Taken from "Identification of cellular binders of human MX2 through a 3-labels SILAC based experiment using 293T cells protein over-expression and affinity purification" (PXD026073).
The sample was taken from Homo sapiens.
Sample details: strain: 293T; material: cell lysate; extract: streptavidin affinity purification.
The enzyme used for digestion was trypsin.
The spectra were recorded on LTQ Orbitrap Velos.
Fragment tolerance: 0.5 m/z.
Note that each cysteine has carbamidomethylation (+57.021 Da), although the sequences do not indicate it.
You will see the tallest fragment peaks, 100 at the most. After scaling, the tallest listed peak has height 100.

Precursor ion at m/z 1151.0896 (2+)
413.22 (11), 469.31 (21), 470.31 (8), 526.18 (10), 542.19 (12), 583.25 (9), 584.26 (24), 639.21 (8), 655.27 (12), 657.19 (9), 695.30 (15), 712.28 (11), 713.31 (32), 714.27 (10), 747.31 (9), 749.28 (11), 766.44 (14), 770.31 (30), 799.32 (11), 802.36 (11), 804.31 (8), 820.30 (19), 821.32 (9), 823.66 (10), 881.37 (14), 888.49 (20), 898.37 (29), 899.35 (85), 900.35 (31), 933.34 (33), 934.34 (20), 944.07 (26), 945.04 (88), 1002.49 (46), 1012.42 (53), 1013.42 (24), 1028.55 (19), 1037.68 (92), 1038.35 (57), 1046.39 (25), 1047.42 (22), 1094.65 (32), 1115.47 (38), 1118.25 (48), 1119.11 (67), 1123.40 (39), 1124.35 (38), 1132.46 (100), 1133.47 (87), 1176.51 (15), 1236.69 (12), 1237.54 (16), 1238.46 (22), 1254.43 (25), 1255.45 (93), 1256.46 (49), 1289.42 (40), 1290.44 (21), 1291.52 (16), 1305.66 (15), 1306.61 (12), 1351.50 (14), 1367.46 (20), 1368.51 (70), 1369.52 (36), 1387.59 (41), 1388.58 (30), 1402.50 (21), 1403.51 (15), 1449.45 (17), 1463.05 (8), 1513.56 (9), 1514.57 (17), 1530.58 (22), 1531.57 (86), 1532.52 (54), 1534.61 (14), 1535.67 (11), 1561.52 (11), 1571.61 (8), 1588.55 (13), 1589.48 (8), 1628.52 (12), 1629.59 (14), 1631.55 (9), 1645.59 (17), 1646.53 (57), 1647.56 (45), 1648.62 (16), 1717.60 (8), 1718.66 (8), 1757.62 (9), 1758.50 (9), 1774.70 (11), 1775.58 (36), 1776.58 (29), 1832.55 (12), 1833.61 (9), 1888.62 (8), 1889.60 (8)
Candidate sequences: {"ILADLEDYLNELWEDK[Label:2H(4)]EGK[Label:2H(4)]": "99%"}
Formula: C103H149[2H]8N23O36
Calculated monoisotopic mass: 2300.1664 Da
Error: -0.7 ppm
Bond coverage: 14 of 18
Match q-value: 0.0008
Measured neutral mass: 2300.165 Da
Order not shown by the fragments: N10-E11, K16-K19
Marked peaks: 413.22 [b4+]; 469.31 [y4+]; 470.31 [y4+ iso1]; 526.18 [b5+]; 584.26 [y5+]; 655.27 [b6+]; 713.31 [y6+]; 714.27 [y6+ iso1]; 766.44 [y12++]; 770.31 [b7+]; 823.66 [y13++]; 881.37 [y7-H2O+]; 888.49 [y14++]; 899.35 [y7+]; 900.35 [y7+ iso1]; 933.34 [b8+]; 934.34 [b8+ iso1]; 945.04 [y15++]; 1002.49 [y16++]; 1012.42 [y8+]; 1013.42 [y8+ iso1]; 1037.68 [y17++]; 1046.39 [b9+]; 1094.65 [y18++]; 1237.54 [y10-H2O+]; 1238.46 [y10-NH3+]; 1255.45 [y10+]; 1256.46 [y10+ iso1]; 1289.42 [b11+]; 1290.44 [b11+ iso1]; 1351.50 [y11-NH3+]; 1368.51 [y11+]; 1369.52 [y11+ iso1]; 1402.50 [b12+]; 1403.51 [b12+ iso1]; 1513.56 [y12-H2O+]; 1514.57 [y12-NH3+]; 1531.57 [y12+]; 1532.52 [y12+ iso1]; 1571.61 [b13-NH3+]; 1588.55 [b13+]; 1589.48 [b13+ iso1]; 1628.52 [y13-H2O+]; 1629.59 [y13-NH3+]; 1646.53 [y13+]; 1647.56 [y13+ iso1]; 1717.60 [b14+]; 1718.66 [b14+ iso1]; 1757.62 [y14-H2O+]; 1758.50 [y14-H2O+ iso1]; 1775.58 [y14+]; 1776.58 [y14+ iso1]; 1832.55 [b15+]; 1833.61 [b15+ iso1]; 1888.62 [y15+]; 1889.60 [y15+ iso1]